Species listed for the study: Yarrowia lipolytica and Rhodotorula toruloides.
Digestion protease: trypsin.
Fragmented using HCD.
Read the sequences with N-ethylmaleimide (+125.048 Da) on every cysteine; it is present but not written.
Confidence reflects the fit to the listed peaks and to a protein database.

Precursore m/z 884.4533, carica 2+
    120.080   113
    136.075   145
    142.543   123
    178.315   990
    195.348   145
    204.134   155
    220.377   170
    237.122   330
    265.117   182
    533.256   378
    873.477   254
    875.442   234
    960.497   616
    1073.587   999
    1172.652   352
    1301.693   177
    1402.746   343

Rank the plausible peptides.
TYTTEVISNILAEEGK
Probability: 99%

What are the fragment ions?
- y2, 204.134
- y5, 533.256
- y8, 873.477
- y9, 960.497
- y10, 1073.587
- y11, 1172.652
- y12, 1301.693
- y13, 1402.746
- b2, 265.117
- a2, 237.122
- parent-18^2, 875.442
- imm Y, 136.075

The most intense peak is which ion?
You are looking at y10 at m/z 1073.587, which corresponds to the last 10 residues (ISNILAEEGK), charge 1+.

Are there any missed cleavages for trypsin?
The peptide contains none.